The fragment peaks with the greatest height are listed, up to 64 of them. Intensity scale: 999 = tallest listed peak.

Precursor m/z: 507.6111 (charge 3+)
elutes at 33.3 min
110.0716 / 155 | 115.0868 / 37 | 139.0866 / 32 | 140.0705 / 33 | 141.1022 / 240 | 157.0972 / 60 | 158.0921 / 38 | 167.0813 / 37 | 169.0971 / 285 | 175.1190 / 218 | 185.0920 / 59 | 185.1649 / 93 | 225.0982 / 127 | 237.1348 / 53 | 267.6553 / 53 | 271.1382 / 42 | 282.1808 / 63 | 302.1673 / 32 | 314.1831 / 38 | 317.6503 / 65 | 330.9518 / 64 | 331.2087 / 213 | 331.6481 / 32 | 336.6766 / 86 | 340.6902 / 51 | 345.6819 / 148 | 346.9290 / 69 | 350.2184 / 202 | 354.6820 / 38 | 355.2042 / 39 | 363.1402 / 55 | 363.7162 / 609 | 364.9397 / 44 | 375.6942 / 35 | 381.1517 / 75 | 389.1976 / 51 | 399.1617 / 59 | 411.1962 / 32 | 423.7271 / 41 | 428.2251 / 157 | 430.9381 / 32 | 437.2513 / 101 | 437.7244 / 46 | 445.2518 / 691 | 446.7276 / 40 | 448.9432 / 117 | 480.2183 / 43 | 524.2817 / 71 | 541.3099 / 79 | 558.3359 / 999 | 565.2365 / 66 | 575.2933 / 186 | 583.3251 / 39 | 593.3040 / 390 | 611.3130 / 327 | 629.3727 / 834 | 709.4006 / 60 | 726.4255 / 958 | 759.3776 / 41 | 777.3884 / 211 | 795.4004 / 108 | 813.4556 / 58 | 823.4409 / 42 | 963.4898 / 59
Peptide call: LVHSSSPSPALNGVR
Estimated probability: 0.99
Molecular formula: C65H109N21O21
Mass error: +0.5 ppm
Protein: Suppressor of cytokine signaling 6 (SOCS6, O14544)
Location: 158-172
Species: Homo sapiens
Neutral mass: 1519.811 Da
Peak assignments:
110.0716 / 155 <imm(H)> | 115.0868 / 37 <?> | 139.0866 / 32 <?> | 140.0705 / 33 <?> | 141.1022 / 240 <internal-PA-CO> | 157.0972 / 60 <internal-GV> | 158.0921 / 38 <y1-NH3> | 167.0813 / 37 <internal-SP-H2O> | 169.0971 / 285 <internal-PA> | 175.1190 / 218 <y1> | 185.0920 / 59 <internal-SP> | 185.1649 / 93 <a2> | 225.0982 / 127 <internal-HS> | 237.1348 / 53 <internal-VH> | 267.6553 / 53 <?> | 271.1382 / 42 <internal-NGV> | 282.1808 / 63 <internal-PAL> | 302.1673 / 32 <?> | 314.1831 / 38 <y3-NH3> | 317.6503 / 65 <?> | 330.9518 / 64 <?> | 331.2087 / 213 <y3> | 331.6481 / 32 <?> | 336.6766 / 86 <?> | 340.6902 / 51 <?> | 345.6819 / 148 <b7-H2O^2> | 346.9290 / 69 <?> | 350.2184 / 202 <b3> | 354.6820 / 38 <?> | 355.2042 / 39 <y7-NH3^2> | 363.1402 / 55 <?> | 363.7162 / 609 <y7^2> | 364.9397 / 44 <?> | 375.6942 / 35 <?> | 381.1517 / 75 <?> | 389.1976 / 51 <b8-H2O^2> | 399.1617 / 59 <internal-HSSS> | 411.1962 / 32 <internal-VHSS> | 423.7271 / 41 <?> | 428.2251 / 157 <y4-NH3> | 430.9381 / 32 <?> | 437.2513 / 101 <b4> | 437.7244 / 46 <b9-H2O^2> | 445.2518 / 691 <y4> | 446.7276 / 40 <b9^2> | 448.9432 / 117 <?> | 480.2183 / 43 <?> | 524.2817 / 71 <b5> | 541.3099 / 79 <y5-NH3> | 558.3359 / 999 <y5> | 565.2365 / 66 <?> | 575.2933 / 186 <?> | 583.3251 / 39 <?> | 593.3040 / 390 <b6-H2O> | 611.3130 / 327 <b6> | 629.3727 / 834 <y6> | 709.4006 / 60 <y7-NH3> | 726.4255 / 958 <y7> | 759.3776 / 41 <?> | 777.3884 / 211 <b8-H2O> | 795.4004 / 108 <b8> | 813.4556 / 58 <y8> | 823.4409 / 42 <?> | 963.4898 / 59 <b10>

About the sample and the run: The sample under study is from Homo sapiens. For these spectra the fragmentation method was HCD.